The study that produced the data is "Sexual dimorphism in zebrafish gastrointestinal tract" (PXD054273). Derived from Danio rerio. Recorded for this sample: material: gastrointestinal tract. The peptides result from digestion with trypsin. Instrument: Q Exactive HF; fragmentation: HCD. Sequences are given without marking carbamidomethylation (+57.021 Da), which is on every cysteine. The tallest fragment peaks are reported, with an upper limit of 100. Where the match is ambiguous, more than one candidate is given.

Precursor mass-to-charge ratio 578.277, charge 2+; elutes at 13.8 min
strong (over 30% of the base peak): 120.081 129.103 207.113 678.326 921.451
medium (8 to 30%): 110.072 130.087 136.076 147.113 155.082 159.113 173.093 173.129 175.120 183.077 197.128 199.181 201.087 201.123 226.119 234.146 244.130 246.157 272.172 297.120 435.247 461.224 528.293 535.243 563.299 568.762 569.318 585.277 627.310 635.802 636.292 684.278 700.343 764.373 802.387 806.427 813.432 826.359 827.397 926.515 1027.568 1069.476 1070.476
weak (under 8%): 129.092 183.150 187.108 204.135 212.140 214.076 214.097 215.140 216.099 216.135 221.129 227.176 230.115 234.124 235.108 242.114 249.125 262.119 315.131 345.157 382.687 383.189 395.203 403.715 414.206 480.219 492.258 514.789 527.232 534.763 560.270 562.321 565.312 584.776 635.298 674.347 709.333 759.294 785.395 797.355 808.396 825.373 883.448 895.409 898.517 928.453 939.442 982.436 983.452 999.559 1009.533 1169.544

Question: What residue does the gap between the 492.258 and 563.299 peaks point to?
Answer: Gap: 71.041 | Match: alanine (A) | Residue mass: 71.037

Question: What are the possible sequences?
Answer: SFDKDAMVSR
P(correct): 99%

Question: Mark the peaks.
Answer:
- y1, 175.12
- y4, 492.26
- y5, 563.30
- y6, 678.33
- y7, 806.43
- y7 2+, 403.72
- y8, 921.45
- y8 2+, 461.22
- y9 2+, 534.76
- b2, 235.11
- y7-NH3 2+, 395.20
- a2, 207.11
- immonium F, 120.08

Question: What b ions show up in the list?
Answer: b2.

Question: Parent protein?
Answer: Transaldolase (taldo1, Q6P6Y0), residues 112 to 121.